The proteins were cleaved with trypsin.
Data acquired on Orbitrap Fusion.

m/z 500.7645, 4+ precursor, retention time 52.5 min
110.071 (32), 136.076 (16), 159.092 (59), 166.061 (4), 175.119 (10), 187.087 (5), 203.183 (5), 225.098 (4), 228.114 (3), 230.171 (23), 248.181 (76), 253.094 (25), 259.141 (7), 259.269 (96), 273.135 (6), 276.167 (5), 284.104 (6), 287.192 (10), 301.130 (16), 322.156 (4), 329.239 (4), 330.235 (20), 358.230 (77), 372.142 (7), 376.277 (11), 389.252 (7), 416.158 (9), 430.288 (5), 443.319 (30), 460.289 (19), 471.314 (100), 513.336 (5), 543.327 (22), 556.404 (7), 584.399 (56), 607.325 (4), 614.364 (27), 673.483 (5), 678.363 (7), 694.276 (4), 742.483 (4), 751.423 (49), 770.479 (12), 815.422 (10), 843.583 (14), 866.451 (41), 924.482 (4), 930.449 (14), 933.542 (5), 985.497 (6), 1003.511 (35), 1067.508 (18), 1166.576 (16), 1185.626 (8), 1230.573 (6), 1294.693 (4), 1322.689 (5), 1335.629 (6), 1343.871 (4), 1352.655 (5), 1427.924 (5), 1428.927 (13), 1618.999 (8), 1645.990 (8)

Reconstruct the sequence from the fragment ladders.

Precursor at m/z 500.7645 and 4+, hence neutral mass 1999.029 Da.

Here is the y series, read from the C-terminus and starting from water plus a proton (19.018):
y1 175.119: +156.101 = R
y2 276.167: +101.048 = T
y3 389.252: +113.085 = L/I
y4 460.289: +71.037 = A
y5 607.325: +147.036 = M(+15.99)
y6 678.363: +71.038 = A
y7 815.422: +137.059 = H
y8 930.449: +115.027 = D
y9 1067.508: +137.059 = H
y10 1230.573: +163.065 = Y
MH+ - last y ion: 769.46 = a gap of unknown composition

For the b series, read from the N-terminus and start from a proton (1.007):
b1 287.192: +286.185 = G with the terminal +229.16
b2 358.230: +71.038 = A
b3 471.314: +113.084 = L/I
b4 584.399: +113.085 = L/I
b5 770.479: +186.080 = W
b6 933.542: +163.063 = Y
b8 1185.626: +252.084 = a gap that fits D + H (order open)
b9 1322.689: +137.063 = H

Answer: the peptide is (tmt)-GAILWYHDHAM(ox)ALTR, with calculated mass 1999.030 Da. The mass differences alone cannot distinguish L from I.

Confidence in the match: 0.99
Identified fragments: {"H immonium": 110.071, "Y immonium": 136.076, "W immonium": 159.092, "y1+": 175.119, "int(HD-CO)": 225.098, "intact tag": 230.171, "int(HD)": 253.094, "y2-NH3+": 259.141, "int(YH-CO)": 273.135, "y2+": 276.167, "b1+": 287.192, "int(YH)": 301.130, "a2+": 330.235, "b2+": 358.230, "y3+": 389.252, "int(YHD)": 416.158, "a3+": 443.319, "y4+": 460.289, "b3+": 471.314, "y5-CH4SO+": 543.327, "a4+": 556.404, "b4+": 584.399, "y5+": 607.325, "y6-CH4SO+": 614.364, "y6+": 678.363, "a5+": 742.483, "y7-CH4SO+": 751.423, "b5+": 770.479, "y7+": 815.422, "y8-CH4SO+": 866.451, "y8+": 930.449, "b6+": 933.542, "y9-CH4SO+": 1003.511, "y9+": 1067.508, "y10-CH4SO+": 1166.576, "b8+": 1185.626, "y10+": 1230.573, "a9+": 1294.693, "b9+": 1322.689, "y11-CH4SO+": 1352.655}